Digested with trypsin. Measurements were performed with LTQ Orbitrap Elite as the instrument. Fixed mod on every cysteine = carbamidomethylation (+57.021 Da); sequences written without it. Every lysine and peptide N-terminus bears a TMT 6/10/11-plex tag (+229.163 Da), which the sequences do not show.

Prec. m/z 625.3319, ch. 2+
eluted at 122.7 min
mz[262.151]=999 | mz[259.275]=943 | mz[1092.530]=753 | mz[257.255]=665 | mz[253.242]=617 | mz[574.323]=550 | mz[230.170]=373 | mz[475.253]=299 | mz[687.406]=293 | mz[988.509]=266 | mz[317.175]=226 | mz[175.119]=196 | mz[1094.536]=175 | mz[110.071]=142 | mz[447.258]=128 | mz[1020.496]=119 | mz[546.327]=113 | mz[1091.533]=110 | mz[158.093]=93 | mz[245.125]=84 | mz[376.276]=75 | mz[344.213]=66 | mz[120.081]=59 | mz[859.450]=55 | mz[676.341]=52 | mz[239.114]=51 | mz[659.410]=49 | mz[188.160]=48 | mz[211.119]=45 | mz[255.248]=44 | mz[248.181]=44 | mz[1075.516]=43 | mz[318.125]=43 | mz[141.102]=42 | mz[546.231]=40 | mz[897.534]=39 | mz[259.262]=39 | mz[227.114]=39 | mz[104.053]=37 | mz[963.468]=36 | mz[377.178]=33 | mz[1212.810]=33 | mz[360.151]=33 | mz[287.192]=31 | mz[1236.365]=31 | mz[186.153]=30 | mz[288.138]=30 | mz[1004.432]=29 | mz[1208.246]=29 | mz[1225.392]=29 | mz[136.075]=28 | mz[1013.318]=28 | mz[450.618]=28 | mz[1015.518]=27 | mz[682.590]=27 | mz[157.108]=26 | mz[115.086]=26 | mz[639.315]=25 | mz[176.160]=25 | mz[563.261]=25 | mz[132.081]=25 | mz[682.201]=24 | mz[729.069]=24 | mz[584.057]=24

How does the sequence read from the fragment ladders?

For precursor m/z 625.3319 and charge 2+: neutral mass 1248.649 Da.

y ladder from the C-terminus, baseline water + proton = 19.018:
y1 175.119: +156.101 = R
y2 262.151: +87.032 = S
y3 377.178: +115.027 = D
y4 563.261: +186.083 = W
y5 676.341: +113.080 = L/I
y? 963.468: +287.127 = a gap that may be M + R, or T + W (this step gives no order)
Interval from the last y ion to the full peptide (MH+): 286.19 = G with the terminal +229.16

b fragments, read from the N-terminus, starting with one proton (1.007):
b1 287.192: +286.185 = G with the terminal +229.16
b2 344.213: +57.021 = G
b3 475.253: +131.040 = M
b4 574.323: +99.070 = V
b5 687.406: +113.083 = L/I
b7 988.509: +301.103 = a gap that may be D + W (this step gives no order)
Interval from the last b ion to the full peptide (MH+ less H2O): 243.14 = a gap that may be R + S (this step gives no order)

So the match is GGMVLWDSR, and its mass works out to 1248.649 Da. The steps do not tell L from I, so the letters chosen there are not shown by the ladders.

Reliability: confident, 99%
Peaks accounted for: 262.15 y_2; 574.32 b_4; 230.17 intact tag; 475.25 b_3; 687.41 b_5; 988.51 b_7; 175.12 y_1; 447.26 a_3; 546.33 a_4; 158.09 y_1-NH3; 245.13 y_2-NH3; 344.21 b_2; 676.34 y_5; 659.41 a_5; 546.23 y_4-NH3; 104.05 imm M; 963.47 y_8; 377.18 y_3; 360.15 y_3-NH3; 287.19 b_1; 288.14 internal GMV; 157.11 y_1-H2O; 563.26 y_4